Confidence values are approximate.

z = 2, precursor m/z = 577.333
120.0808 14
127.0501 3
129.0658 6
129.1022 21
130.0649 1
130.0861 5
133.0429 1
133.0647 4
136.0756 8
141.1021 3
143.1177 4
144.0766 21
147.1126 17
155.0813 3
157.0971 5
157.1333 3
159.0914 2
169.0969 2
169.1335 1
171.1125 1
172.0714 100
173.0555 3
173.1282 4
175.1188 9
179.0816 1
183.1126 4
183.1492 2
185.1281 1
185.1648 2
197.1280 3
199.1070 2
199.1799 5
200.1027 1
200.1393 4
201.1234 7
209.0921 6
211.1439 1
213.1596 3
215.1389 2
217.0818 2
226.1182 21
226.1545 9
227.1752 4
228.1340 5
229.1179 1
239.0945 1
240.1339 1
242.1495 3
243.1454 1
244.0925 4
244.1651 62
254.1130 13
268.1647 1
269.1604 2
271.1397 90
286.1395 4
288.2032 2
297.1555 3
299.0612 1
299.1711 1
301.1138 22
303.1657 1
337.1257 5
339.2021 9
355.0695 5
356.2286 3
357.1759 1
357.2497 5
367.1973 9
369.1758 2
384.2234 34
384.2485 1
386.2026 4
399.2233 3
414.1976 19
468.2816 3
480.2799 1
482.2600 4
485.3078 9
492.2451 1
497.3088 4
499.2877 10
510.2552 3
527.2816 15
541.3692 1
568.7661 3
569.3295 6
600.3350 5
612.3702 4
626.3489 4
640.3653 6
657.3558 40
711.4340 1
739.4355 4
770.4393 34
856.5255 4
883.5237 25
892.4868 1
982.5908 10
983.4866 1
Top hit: (+43.01)-QVLLGDQIPK
Estimated confidence: very likely, 90%
PTMs: carbamylation on the N-terminus | Elemental formula: C51H88N14O16 | Monoisotopic mass: 1152.6503 Da | Backbone bonds with an ion: 9 of 9 | Source protein: Proteasome subunit beta type-6 (PSMB6, P28072) | Protein positions: 221-230 | Protein's organism: Homo sapiens | Order not fixed by the main ion series: none
Peak identities: y1-H2O = 129.1022, y1-NH3 = 130.0861, int LG-CO = 143.1177, a1 = 144.0766, y1 = 147.1126, int LG = 171.1125, b1 = 172.0714, int GD = 173.0555, int IP-CO = 183.1492, int VL-CO = 185.1648, int LL-CO = 199.1799, int IP = 211.1439, int VL = 213.1596, y2-H2O = 226.1545, int LL = 227.1752, int QI = 242.1495, a2 = 243.1454, int DQ = 244.0925, y2 = 244.1651, b2-NH3 = 254.1130, b2 = 271.1397, int LGD = 286.1395, int GDQ = 301.1138, int QIP = 339.2021, a3 = 356.2286, int DQI = 357.1759, y3 = 357.2497, b3-NH3 = 367.1973, b3 = 384.2234, int LLGD = 399.2233, int LGDQ = 414.1976, y4-NH3 = 468.2816, b4-NH3 = 480.2799, y4 = 485.3078, b4 = 497.3088, y5 = 600.3350, y6 = 657.3558, y7 = 770.4393, y8 = 883.5237, b8-H2O = 892.4868, y9 = 982.5908

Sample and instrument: The sample is from Homo sapiens. Experimental condition: strain: LX-2; material: hepatic stellate cells (live-cell labeling); comparison: 20 µM DP-PT probe versus 20 µM DP-PT probe plus 100 µM DP. The digestion used trypsin. Spectra were recorded on Q Exactive using HCD fragmentation.